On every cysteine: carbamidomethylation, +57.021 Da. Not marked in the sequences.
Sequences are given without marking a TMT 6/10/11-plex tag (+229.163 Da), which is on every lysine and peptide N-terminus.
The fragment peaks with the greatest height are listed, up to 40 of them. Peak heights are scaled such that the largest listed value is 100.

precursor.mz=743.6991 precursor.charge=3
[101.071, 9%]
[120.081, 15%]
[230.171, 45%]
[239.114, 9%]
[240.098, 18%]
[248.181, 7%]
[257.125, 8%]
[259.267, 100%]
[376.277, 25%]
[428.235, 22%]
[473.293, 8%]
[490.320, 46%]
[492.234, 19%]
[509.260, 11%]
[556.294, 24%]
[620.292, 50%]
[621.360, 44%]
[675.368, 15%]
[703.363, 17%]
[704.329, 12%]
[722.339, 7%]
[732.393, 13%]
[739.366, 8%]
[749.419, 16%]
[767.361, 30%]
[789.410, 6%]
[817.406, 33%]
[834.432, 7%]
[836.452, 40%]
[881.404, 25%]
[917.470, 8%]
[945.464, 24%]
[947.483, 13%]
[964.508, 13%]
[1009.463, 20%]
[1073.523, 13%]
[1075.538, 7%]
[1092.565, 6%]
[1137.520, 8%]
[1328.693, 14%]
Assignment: M[Oxidation]DQFNQQQQSQMNK - confident, 99%
Theoretical neutral mass: 2228.0720 Da | Error: +1.6 ppm | Cleavages seen: 12 of 13 | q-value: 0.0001 | Protein: Spore coat protein F-like protein YhcQ (yhcQ, P54601) | Residues the ladder does not order: M1-D2
Identified fragments: imm(Q) at 101.071; imm(F) at 120.081; tag ion at 230.171; internal QQ at 257.125; y1 at 376.277; b2-CH4SO at 428.235; y2-NH3 at 473.293; y2 at 490.320; b2 at 492.234; b3-CH4SO at 556.294; b3 at 620.292; y3 at 621.360; b4-CH4SO at 703.363; y4-NH3 at 732.393; a4 at 739.366; y4 at 749.419; b4 at 767.361; b5-CH4SO at 817.406; y5 at 836.452; b5 at 881.404; b6-CH4SO at 945.464; y6-NH3 at 947.483; y6 at 964.508; b6 at 1009.463; b7-CH4SO at 1073.523; y7-NH3 at 1075.538; y7 at 1092.565; b7 at 1137.520

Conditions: The sample comes from Bacillus subtilis PY79. The digesting enzyme was trypsin. The instrument used was Orbitrap Fusion.